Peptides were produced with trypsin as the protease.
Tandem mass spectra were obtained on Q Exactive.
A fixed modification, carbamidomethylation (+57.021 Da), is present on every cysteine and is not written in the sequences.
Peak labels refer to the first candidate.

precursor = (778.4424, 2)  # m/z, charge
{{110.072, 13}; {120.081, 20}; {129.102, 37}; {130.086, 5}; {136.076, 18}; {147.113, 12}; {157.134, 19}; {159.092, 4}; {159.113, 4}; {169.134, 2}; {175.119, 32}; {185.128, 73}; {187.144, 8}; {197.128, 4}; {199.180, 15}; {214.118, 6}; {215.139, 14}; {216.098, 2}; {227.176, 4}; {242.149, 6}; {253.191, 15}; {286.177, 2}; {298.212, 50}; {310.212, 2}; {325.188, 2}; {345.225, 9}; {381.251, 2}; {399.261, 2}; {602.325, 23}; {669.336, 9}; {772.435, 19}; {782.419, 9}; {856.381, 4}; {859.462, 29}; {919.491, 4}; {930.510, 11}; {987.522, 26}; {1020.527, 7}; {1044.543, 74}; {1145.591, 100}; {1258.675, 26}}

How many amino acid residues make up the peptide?
Residue count: 17.

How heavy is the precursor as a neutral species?
1554.870 Da, obtained as 2 × (m/z − 1.00728).

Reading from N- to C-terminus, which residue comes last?
The residue is arginine (R).

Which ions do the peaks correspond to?
- y1+, 175.119
- y3+, 345.225
- y6+, 602.325
- y8+, 772.435
- y9+, 859.462
- y11+, 987.522
- y12+, 1044.543
- y13+, 1145.591
- y14+, 1258.675
- b2+, 185.128
- b3+, 298.212
- a2+, 157.134
- int IT-CO, 187.144
- int IT-H2O, 197.128
- int II-CO, 199.180
- int IT, 215.139
- int TGG, 216.098
- int II, 227.176
- int IGA, 242.149
- int AIIT, 399.261

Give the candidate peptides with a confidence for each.
IAIITGGASGIGAEAVR (99%)